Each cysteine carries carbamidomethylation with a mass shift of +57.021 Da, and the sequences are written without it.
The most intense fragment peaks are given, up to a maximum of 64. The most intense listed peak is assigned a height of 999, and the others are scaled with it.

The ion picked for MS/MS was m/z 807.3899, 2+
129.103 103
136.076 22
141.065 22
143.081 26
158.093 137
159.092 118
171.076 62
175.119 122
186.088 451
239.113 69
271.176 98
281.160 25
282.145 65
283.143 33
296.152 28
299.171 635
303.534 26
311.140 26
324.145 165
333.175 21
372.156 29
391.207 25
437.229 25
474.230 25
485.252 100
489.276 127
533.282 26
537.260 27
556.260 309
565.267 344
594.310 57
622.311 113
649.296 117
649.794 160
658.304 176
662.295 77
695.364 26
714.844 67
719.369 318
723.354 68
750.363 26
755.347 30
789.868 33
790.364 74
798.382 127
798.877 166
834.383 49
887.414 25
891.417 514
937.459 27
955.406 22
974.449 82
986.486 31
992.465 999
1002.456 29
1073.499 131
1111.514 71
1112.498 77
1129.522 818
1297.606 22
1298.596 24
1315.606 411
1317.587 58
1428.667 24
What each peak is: 175.119 -> y1, 489.276 -> y4, 719.369 -> y6, 834.383 -> y7, 891.417 -> y8, 992.465 -> y9, 1129.522 -> y10, 565.267 -> y10++, 1315.606 -> y11, 658.304 -> y11++, 1428.667 -> y12, 714.844 -> y12++, 750.363 -> y13++, 186.088 -> b2, 299.171 -> b3, 485.252 -> b4, 622.311 -> b5, 723.354 -> b6, 974.449 -> y9-H2O, 1111.514 -> y10-H2O, 1112.498 -> y10-NH3, 556.260 -> y10-H2O++, 1297.606 -> y11-H2O, 649.296 -> y11-H2O++, 649.794 -> y11-NH3++, 281.160 -> b3-H2O, 282.145 -> b3-NH3, 662.295 -> b12-NH3++, 158.093 -> a2, 271.176 -> a3, 695.364 -> a6, 798.382 -> parent-H2O++, 798.877 -> parent-NH3++, 239.113 -> internal-HT, 296.152 -> internal-WH-CO, 324.145 -> internal-WH, 437.229 -> internal-LWH, 159.092 -> imm(W)
Peptide call: NALWHTGDTESQVR 99%
Modifications: none
Monoisotopic mass: 1612.7594 Da
Precursor error: +3.6 ppm
Explained intensity: 88%
Protein's organism: Homo sapiens
Measured neutral mass: 1612.765 Da
Order taken from the database: T9-E10, S11-V13

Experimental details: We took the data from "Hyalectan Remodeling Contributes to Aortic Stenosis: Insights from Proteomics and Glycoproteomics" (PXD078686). Biological source: Homo sapiens. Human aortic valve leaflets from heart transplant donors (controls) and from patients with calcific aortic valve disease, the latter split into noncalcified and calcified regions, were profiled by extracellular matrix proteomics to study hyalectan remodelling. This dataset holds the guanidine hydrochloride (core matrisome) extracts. Recorded for this sample: material: aortic valve leaflet; extract: 4 M guanidine hydrochloride extract (core matrisome), deglycosylated. Peptides were generated by digestion with trypsin. MS/MS on Q Exactive HF, fragmentation by HCD.